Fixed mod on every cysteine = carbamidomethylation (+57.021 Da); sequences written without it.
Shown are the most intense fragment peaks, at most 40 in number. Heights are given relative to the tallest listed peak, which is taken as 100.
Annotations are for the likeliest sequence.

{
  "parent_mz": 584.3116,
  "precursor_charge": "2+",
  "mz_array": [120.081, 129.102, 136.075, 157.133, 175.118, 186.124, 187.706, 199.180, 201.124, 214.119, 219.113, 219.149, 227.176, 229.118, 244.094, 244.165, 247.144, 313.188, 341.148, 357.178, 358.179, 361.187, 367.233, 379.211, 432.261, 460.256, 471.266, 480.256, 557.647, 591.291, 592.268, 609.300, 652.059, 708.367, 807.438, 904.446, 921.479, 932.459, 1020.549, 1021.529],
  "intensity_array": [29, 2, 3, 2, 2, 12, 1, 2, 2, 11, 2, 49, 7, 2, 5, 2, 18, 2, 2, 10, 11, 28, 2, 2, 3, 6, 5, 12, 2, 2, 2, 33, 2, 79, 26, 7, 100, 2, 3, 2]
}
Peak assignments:
  175.118 y1
  379.211 y3
  480.256 y4
  609.300 y5
  708.367 y6
  807.438 y7
  921.479 y8
  1020.549 y9
  247.144 b2
  361.187 b3
  460.256 b4
  591.291 y5-H2O
  592.268 y5-NH3
  904.446 y8-NH3
  219.149 a2
  432.261 a4
  186.124 internal VN-CO
  201.124 internal VQ[+0.9840]-CO
  214.119 internal VN
  229.118 internal VQ[+0.9840]
  313.188 internal VNV
  120.081 immonium F
Rank 1: FVNVVQ[+0.9840]TFGR (99%)
Formula: C54H82N14O15
Mass error: +0.2 ppm
Cleavages seen: 8 of 9
Neutral mass: 1166.609 Da
Stretches of unproven order: F8-G9

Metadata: Organisms in this study: Spodoptera frugiperda and Trichoplusia ni. The sample: strain: High Five; material: cells; extract: tryptic peptides, high pH reversed-phase prefractionated; method: MaxQuant Andromeda peak list, HCD FTMS. For digestion, trypsin was used. Fragments with a clear isotope pattern were recalculated as singly charged ions.